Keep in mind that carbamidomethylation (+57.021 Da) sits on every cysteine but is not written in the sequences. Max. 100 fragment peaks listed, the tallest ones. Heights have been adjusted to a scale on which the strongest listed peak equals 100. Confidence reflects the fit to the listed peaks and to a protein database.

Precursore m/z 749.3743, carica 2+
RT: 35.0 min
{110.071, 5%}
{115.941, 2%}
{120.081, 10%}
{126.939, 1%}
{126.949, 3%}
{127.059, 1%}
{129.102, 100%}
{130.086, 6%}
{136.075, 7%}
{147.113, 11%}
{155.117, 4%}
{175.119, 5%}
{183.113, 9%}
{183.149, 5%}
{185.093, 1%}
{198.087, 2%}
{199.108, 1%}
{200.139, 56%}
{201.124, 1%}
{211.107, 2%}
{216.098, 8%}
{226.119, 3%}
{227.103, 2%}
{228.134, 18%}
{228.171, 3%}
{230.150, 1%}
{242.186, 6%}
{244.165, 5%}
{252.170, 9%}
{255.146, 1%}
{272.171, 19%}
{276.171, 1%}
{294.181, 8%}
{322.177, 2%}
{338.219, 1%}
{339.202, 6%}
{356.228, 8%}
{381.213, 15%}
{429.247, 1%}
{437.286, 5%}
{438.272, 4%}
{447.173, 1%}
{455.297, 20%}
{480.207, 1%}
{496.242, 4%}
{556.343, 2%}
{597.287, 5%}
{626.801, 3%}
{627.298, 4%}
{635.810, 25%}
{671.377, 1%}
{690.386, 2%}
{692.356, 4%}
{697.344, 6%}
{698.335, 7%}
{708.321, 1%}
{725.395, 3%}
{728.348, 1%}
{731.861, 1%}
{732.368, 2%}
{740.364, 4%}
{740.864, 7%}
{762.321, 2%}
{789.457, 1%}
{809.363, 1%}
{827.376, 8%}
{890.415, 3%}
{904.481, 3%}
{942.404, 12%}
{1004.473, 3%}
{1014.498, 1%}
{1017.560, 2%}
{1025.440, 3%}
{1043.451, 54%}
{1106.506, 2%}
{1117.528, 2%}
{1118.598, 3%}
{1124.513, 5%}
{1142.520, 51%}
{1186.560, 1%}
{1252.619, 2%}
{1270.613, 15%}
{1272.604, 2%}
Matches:
#1 NLKVTDETTDSFK [confident]
Theoretical neutral mass: 1496.7359 Da
Share of listed intensity explained: 80%
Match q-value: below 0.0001
Protein's organism: Homo sapiens
Ions assigned: imm F at 120.081, y1-H2O at 129.102, y1-NH3 at 130.086, y1 at 147.113, internal VT-H2O at 183.113, a2 at 200.139, internal VT at 201.124, b2-NH3 at 211.107, b2 at 228.134, internal KV at 228.171, internal LK at 242.186, y2-H2O at 276.171, y2 at 294.181, b3-H2O at 338.219, b3-NH3 at 339.202, b3 at 356.228, y3 at 381.213, b4-H2O at 437.286, b4-NH3 at 438.272, internal TDET at 447.173, b4 at 455.297, y4 at 496.242, b5 at 556.343, y5 at 597.287, y11-H2O++ at 626.801, y11-NH3++ at 627.298, y11++ at 635.810, b6 at 671.377, y12++ at 692.356, y6 at 698.335, prec-H2O++ at 740.364, prec-NH3++ at 740.864, y7-H2O at 809.363, y7 at 827.376, y8 at 942.404, y9-H2O at 1025.440, y9 at 1043.451, b10 at 1117.528, y10-H2O at 1124.513, y10 at 1142.520, b11-H2O at 1186.560, y11 at 1270.613

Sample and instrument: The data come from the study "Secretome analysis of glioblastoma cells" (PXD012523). The biological material was derived from Homo sapiens. For digestion, trypsin was used. Acquisition: HCD on Q Exactive.